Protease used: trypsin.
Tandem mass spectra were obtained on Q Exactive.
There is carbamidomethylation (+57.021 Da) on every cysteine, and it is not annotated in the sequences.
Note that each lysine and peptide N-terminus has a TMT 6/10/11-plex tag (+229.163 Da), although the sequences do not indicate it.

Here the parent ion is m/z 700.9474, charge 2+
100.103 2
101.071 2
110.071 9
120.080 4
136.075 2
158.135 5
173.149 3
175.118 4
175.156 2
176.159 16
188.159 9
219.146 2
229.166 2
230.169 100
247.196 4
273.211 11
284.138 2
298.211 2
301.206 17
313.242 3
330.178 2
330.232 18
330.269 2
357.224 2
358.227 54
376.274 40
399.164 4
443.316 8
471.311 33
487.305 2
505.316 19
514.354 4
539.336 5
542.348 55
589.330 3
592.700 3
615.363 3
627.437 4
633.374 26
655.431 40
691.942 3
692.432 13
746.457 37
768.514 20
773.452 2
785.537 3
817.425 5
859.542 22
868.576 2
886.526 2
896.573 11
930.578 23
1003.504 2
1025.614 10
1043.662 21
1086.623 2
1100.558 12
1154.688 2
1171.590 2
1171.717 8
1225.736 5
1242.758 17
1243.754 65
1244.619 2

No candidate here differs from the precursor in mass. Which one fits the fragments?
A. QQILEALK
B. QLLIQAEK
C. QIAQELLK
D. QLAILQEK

D, which is QLAILQEK. Matched b and y ions stand at 4 for A, 8 for B, 8 for C and 14 for D.

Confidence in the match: 99%
Fragment annotation: {"101.071": "imm. Q", "230.169": "intact tag", "298.211": "LAI internal", "330.232": "a1", "358.227": "b1", "376.274": "y1", "443.316": "a2", "471.311": "b2", "487.305": "y2-18", "505.316": "y2", "514.354": "a3", "542.348": "b3", "615.363": "y3-18", "627.437": "a4", "633.374": "y3", "655.431": "b4", "691.942": "p-18^2", "692.432": "p-17^2", "746.457": "y4", "768.514": "b5", "859.542": "y5", "868.576": "a6", "896.573": "b6", "930.578": "y6", "1025.614": "b7", "1043.662": "y7"}